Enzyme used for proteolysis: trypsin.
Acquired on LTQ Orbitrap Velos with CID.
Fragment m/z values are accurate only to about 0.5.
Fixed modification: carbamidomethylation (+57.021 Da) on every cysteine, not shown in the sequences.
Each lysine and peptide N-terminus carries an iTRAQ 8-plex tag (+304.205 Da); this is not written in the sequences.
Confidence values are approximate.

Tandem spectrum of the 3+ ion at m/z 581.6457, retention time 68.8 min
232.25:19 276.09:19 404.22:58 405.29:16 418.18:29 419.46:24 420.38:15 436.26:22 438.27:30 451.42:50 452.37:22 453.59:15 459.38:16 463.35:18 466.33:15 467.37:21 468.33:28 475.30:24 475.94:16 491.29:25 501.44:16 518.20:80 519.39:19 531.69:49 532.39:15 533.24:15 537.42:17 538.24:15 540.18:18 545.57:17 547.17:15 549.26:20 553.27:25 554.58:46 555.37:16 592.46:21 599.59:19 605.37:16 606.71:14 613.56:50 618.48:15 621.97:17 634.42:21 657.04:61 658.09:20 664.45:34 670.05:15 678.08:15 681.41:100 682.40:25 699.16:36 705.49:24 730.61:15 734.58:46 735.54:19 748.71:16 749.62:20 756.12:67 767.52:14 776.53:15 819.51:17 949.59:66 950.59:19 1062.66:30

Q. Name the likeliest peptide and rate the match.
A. SVTLEDLYNGATR
Reliability: 0.99

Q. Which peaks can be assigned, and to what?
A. 276.09 y2, 404.22 y4, 518.20 y5, 681.41 y6, 491.29 b2, 592.46 b3, 705.49 b4, 949.59 b6, 475.30 b6²⁺, 1062.66 b7, 531.69 b7²⁺, 613.56 b8²⁺, 699.16 b10²⁺, 734.58 b11²⁺, 463.35 a2, 405.29 y4 M+1, 519.39 y5 M+1, 682.40 y6 M+1, 950.59 b6 M+1

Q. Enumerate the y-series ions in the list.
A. y2, y4, y5 and y6.

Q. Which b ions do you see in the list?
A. b2, b3, b4, b6, b7, b8, b10 and b11.